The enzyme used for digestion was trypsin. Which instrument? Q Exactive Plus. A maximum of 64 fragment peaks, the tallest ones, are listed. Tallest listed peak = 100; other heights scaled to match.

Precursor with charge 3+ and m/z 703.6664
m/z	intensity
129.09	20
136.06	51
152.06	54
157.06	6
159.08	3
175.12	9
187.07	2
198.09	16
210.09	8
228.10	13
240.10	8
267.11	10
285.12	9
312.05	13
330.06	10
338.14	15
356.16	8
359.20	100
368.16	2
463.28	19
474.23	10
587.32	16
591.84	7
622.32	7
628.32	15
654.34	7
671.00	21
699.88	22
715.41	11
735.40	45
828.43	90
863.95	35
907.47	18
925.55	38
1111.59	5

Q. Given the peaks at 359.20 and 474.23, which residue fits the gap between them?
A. Gap 115.03: aspartate (D), residue mass 115.03.

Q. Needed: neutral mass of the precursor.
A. Neutral mass = 3 × (m/z − 1.00728) = 2107.977 Da.

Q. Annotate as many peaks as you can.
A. 175.12 y1+ +R | 359.20 y3+ +PS | 474.23 y4+ +D | 587.32 y5+ +L | 715.41 y6+ +K | 925.55 y8+ +PL | 463.28 y8++ | 591.84 y10++ +KE | 699.88 y12++ +SE | 735.40 y13++ +A | 828.43 y15++ +GE | 863.95 y16++ +A | 907.47 y17++ +S | 198.09 b3-H3PO4+ | 285.12 b4-H3PO4+ | 356.16 b5-H3PO4+ | 671.00 p-H3PO4+++ | 159.08 internal SA | 187.07 internal GE

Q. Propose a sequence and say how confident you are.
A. GAS(+79.97)SAGEASEKEPLKLDPSR
Certainty: 95%

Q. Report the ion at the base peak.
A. The peak at m/z 359.20 is assigned to y3+, which represents the last 3 residues (PSR), charge 1+.

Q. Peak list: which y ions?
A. y1, y3, y4, y5, y6, y8, y10, y12, y13, y15, y16 and y17.